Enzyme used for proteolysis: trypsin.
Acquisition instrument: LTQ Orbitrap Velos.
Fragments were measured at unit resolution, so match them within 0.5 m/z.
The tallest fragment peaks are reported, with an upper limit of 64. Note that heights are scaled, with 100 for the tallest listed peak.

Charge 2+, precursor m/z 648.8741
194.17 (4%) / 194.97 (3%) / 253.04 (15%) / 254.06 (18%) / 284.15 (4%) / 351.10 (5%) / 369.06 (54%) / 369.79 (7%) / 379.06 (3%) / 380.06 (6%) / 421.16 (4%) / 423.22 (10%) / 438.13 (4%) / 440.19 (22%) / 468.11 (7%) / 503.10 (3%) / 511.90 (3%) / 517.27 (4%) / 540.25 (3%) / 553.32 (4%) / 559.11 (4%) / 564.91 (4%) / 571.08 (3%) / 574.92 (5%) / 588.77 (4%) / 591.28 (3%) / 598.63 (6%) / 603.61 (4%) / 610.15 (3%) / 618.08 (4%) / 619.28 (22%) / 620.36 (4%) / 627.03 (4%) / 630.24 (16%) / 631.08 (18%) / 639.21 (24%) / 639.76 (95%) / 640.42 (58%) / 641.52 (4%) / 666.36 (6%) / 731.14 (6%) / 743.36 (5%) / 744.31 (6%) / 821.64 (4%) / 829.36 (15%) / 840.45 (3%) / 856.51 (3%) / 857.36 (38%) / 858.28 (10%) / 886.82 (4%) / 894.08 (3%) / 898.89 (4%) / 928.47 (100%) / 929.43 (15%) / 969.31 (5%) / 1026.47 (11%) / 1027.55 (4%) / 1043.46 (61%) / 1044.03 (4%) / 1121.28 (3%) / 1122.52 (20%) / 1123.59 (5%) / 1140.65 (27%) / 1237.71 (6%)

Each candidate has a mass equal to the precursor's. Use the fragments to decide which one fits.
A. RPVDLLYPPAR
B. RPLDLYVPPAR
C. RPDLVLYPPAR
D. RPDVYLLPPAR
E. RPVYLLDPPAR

D fits best. The b and y ions that match come to 10 for A, 8 for B, 10 for C, 15 for D and 7 for E.

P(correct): 99%
Matched peaks: 440.19: y4, 553.32: y5, 666.36: y6, 829.36: y7, 928.47: y8, 1043.46: y9, 1140.65: y10, 254.06: b2, 369.06: b3, 468.11: b4, 631.08: b5, 744.31: b6, 857.36: b7, 1122.52: b10, 423.22: y4-NH3, 1026.47: y9-NH3, 351.10: b3-H2O, 639.76: p-H2O^2+, 858.28: b7 iso1, 929.43: y8 iso1, 1027.55: y9-NH3 iso1